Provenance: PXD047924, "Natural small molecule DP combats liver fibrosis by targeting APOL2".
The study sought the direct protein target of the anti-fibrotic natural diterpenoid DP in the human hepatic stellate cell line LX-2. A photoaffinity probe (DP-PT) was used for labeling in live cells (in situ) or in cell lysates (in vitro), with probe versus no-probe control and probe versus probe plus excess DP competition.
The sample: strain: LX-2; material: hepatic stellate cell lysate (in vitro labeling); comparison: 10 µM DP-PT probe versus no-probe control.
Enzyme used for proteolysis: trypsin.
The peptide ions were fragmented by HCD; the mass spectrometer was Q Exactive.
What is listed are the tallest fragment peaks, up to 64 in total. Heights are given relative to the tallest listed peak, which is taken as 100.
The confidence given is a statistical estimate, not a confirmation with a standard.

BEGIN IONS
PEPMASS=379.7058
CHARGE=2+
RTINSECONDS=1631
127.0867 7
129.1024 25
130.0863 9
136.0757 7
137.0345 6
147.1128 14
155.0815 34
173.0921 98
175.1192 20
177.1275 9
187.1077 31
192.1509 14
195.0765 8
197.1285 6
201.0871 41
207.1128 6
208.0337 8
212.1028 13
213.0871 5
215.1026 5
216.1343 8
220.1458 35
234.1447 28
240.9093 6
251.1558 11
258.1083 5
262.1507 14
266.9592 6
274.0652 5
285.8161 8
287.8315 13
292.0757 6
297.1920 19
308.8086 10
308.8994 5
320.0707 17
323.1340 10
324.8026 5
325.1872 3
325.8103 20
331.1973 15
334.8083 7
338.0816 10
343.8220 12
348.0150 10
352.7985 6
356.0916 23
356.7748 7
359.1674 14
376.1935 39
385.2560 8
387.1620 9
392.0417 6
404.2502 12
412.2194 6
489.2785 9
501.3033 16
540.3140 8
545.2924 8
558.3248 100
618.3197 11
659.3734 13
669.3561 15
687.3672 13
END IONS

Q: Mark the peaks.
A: 147.1128 [y1 +K], 234.1447 [y2 +S], 404.2502 [y4 +GL], 501.3033 [y5 +P], 251.1558 [y5++], 558.3248 [y6 +G], 687.3672 [y7 +E], 201.0871 [b2 +AE], 258.1083 [b3 +G], 129.1024 [y1-H2O], 130.0863 [y1-NH3], 216.1343 [y2-H2O], 540.3140 [y6-H2O], 669.3561 [y7-H2O], 173.0921 [a2], 212.1028 [int(GPG)], 325.1872 [int(GPGL)]

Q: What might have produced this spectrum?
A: AEGPGLSK, probability 99%

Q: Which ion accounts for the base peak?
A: m/z 558.3248 is assigned as y6, that is, the last 6 residues (GPGLSK), charge 1+.

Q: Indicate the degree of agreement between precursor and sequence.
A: The expected m/z is 379.7058, making the error 0.0 ppm.

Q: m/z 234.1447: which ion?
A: m/z 234.1447: y2, the last 2 residues (SK), charge 1+.

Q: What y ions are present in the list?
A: y1, y2, y4, y5, y6 and y7.